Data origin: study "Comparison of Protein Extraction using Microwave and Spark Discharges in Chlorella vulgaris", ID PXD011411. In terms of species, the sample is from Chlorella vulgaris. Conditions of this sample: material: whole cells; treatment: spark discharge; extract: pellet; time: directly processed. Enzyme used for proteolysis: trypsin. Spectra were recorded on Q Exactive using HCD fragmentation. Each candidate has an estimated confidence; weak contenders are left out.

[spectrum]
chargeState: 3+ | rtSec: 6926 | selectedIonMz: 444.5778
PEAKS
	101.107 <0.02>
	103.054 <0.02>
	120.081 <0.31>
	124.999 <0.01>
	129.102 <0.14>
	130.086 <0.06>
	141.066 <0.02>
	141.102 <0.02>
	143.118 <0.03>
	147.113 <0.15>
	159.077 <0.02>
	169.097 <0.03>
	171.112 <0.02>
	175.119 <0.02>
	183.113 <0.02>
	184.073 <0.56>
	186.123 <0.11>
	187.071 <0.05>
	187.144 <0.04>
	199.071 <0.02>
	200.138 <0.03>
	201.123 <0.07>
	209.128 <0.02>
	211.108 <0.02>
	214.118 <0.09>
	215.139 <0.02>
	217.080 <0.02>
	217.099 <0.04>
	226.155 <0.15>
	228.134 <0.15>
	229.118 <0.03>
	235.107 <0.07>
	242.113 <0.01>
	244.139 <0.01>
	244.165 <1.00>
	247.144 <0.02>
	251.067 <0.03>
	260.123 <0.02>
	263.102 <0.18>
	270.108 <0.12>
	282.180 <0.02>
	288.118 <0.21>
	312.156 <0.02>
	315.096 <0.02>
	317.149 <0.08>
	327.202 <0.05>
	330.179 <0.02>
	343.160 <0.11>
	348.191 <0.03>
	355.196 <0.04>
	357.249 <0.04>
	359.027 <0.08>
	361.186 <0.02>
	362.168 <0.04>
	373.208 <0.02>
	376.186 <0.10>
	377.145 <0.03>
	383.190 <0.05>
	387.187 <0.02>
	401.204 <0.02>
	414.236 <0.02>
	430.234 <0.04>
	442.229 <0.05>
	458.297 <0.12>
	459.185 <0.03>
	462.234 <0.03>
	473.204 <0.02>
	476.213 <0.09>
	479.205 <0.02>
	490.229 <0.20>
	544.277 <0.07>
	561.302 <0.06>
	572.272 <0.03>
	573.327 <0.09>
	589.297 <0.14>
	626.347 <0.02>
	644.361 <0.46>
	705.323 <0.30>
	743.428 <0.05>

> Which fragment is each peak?
y_1 +K (147.113), y_2 +P (244.165), y_3 +L (357.249), y_4 +T (458.297), y_5 +D (573.327), y_6 +A (644.361), y_7 +V (743.428), b_2 +FD (263.102), b_3 +I (376.186), b_4 +N (490.229), b_5 +V (589.297), y_1-18 (129.102), y_1-17 (130.086), y_2-18 (226.155), y_6-18 (626.347), b_4-17 (473.204), b_5-17 (572.272), a_2 (235.107), a_3 (348.191), a_4 (462.234), a_5 (561.302), int(VA-28) (143.118), int(AD-28) (159.077), int(VA) (171.112), int(NV-28) (186.123), int(AD) (187.071), int(TL-28) (187.144), int(DT-18) (199.071), int(IN-28) (200.138), int(DI-28) (201.123), int(NV) (214.118), int(TL) (215.139), int(DT) (217.080), int(IN) (228.134), int(DI) (229.118), int(ADT-18) (270.108), int(ADT) (288.118), int(INV) (327.202), int(DIN) (343.160), int(VADT) (387.187), int(ADTL) (401.204), int(DINV) (442.229), immonium K (101.107), immonium F (120.081)

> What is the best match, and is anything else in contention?
FDINVVADTLPK (99%)

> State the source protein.
Uncharacterized protein (D9Q98_010584, A0A9D4TQP5), residues 144 to 155.

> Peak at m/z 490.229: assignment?
At m/z 490.229: b_4, corresponding to the first 4 residues (FDIN), charge 1+.